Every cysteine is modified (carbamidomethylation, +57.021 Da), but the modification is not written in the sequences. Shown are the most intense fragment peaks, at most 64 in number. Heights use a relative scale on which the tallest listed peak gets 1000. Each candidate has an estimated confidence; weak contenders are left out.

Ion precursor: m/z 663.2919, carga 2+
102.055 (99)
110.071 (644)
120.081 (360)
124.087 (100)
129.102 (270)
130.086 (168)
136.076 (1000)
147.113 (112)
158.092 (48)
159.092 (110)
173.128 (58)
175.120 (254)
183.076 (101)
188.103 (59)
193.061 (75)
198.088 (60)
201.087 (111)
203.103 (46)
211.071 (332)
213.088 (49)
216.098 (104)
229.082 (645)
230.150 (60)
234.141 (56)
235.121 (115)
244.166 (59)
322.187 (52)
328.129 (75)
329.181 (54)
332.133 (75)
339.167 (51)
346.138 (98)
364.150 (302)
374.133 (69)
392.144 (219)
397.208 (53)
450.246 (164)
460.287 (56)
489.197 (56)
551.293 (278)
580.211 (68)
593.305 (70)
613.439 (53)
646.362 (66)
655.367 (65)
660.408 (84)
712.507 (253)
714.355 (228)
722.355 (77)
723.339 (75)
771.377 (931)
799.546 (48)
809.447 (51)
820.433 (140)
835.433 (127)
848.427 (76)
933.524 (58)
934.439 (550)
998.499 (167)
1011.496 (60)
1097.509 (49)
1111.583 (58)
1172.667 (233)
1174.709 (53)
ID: (+42.01)-EGYYGYTGAFR
Confidence in the match: moderate
Peaks accounted for: y1+ (175.120), y2+ (322.187), y4+ (450.246), y5+ (551.293), y6+ (714.355), y7+ (771.377), y8+ (934.439), y9+ (1097.509), b2+ (229.082), b3+ (392.144), y1-NH3+ (158.092), b2-H2O+ (211.071), b3-H2O+ (374.133), a2+ (201.087), a3+ (364.150), imm(E) (102.055), imm(F) (120.081), imm(Y) (136.076)

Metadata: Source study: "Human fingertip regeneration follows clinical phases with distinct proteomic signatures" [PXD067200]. organism=Homo sapiens. Experimental condition: material: wound fluid; clinical group: fingertip amputation wound; treatment: silicone finger cap. Proteins were proteolysed with trypsin. The instrument in this experiment was Q Exactive HF.